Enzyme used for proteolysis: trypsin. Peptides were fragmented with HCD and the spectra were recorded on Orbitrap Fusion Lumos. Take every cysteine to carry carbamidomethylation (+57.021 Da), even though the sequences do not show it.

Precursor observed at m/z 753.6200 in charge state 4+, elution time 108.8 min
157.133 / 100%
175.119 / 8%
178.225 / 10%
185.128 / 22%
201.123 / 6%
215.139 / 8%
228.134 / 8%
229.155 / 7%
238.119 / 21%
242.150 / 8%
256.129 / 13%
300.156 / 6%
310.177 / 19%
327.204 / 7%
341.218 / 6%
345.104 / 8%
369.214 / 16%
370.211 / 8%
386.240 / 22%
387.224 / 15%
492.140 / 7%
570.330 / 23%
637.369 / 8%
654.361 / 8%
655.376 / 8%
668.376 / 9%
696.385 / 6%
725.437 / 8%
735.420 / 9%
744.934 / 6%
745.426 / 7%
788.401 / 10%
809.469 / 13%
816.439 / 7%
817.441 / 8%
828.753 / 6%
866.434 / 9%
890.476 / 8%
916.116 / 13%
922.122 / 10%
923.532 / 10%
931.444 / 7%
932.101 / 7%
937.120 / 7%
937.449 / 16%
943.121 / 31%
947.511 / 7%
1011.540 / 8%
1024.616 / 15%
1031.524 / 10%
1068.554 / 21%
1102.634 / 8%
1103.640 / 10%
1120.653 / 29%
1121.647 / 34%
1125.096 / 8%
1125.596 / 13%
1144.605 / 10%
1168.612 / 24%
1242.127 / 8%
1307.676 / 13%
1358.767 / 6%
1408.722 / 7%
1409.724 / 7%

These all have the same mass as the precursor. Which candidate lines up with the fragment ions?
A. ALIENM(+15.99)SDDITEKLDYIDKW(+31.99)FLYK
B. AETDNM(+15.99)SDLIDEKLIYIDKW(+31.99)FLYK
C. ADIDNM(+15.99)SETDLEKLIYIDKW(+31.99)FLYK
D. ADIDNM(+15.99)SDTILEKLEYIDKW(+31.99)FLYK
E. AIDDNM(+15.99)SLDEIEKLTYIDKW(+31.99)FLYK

AIDDNM(+15.99)SLDEIEKLTYIDKW(+31.99)FLYK, option E.

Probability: 90%
Peak labels: 310.177 y2; 570.330 y4; 788.401 y5; 1031.524 y7; 1144.605 y8; 1307.676 y9; 1408.722 y10; 1068.554 y16^2; 1125.096 y17^2; 1168.612 y18^2; 1242.127 y19^2; 866.434 y20^3; 943.121 y22^3; 185.128 b2; 300.156 b3; 157.133 a2; 345.104 internal DDN; 492.140 internal DDNM(+15.99); 1125.596 y17^2+i; 1409.724 y10+i